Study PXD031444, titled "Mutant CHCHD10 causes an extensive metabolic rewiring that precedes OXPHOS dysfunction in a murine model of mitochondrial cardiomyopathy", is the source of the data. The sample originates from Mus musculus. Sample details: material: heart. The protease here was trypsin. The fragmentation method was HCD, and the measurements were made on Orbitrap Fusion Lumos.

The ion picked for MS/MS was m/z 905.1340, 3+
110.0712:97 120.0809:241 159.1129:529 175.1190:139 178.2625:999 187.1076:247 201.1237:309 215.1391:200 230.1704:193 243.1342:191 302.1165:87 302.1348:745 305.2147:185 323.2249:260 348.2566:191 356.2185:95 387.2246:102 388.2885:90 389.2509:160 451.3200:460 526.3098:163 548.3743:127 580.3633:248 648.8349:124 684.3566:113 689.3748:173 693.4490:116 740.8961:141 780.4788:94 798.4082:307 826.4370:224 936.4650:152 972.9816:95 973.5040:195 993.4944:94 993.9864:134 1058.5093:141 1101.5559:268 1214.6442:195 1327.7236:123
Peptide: SVDILELTEQEELLQFHYHTLR (almost certain)
Chemical formula: C122H189N31O39; Calculated mass: 2712.3759 Da; Matched intensity: 41%; Protein's organism: Mus musculus; Precursor neutral mass: 2712.380 Da; Order not fixed by the main ion series: S1-V2, I4-E12, T20-L21
Marked peaks:
y1	175.1190
y3	389.2509
y4	526.3098
y5	689.3748
y6	826.4370
y7	973.5040
y8	1101.5559
y9	1214.6442
y10	1327.7236
b2	187.1076
b3	302.1348
a2	159.1129
ILE internal	356.2185
imm H	110.0712
imm F	120.0809